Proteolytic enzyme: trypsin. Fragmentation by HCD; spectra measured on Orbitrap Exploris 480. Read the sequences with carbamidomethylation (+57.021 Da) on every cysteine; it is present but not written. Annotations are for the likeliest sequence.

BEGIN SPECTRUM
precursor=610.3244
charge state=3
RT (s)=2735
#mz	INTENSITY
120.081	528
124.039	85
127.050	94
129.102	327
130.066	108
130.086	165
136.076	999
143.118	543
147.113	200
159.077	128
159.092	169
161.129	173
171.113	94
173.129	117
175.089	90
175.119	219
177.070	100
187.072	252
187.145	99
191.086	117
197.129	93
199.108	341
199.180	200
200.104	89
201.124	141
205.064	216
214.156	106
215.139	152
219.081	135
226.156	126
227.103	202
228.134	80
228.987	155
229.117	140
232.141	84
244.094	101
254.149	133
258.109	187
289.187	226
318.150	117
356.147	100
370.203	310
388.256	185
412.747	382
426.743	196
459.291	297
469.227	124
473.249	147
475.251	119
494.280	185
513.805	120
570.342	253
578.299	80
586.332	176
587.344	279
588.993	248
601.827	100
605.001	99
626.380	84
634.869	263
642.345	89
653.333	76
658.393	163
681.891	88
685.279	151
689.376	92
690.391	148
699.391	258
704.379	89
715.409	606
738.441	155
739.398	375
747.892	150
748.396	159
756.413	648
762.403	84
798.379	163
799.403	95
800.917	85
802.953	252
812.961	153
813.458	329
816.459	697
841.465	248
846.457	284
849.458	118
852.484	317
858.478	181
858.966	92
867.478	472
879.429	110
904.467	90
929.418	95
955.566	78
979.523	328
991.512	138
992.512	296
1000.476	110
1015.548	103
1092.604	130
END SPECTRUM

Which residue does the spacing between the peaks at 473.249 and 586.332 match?
For a gap of 113.083, the match is leucine or isoleucine (L/I), with residue mass 113.084.

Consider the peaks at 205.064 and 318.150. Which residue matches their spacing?
It works out to 113.086, which fits leucine or isoleucine (L/I) (residue mass 113.084).

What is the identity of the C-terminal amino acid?
Arginine, symbol R.

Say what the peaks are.
y(1) +R: 175.119
y(4) +NSP: 473.249
y(5) +L: 586.332
y(7) +QV: 813.458
y(8) +K[Methyl]: 955.566
y(9)^2+ +A: 513.805
y(10)^2+ +L: 570.342
y(11)^2+ +E: 634.869
y(12)^2+ +E: 699.391
y(13)^2+ +N: 756.413
y(14)^2+ +L: 812.961
y(15)^2+ +G: 841.465
b(2) +M[Oxidation]G: 205.064
b(3) +L: 318.150
y(12)-H2O^2+: 690.391
y(13)-NH3^2+: 747.892
b(3)-CH4SO: 254.149
a(2): 177.070
precursor-CH4SO^3+: 588.993
y(13)-NH3^2+ 13C: 748.396

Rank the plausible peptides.
M[Oxidation]GLNEELAK[Methyl]QVLNSPR
Confidence: 90%

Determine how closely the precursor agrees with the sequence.
The computed m/z is 610.3244; the error is therefore 0.0 ppm.

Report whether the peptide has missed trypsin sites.
There are none.

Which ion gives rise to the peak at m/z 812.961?
That peak, m/z 812.961, is y(14)^2+: the last 14 residues (LNEELAKQVLNSPR), charge 2+.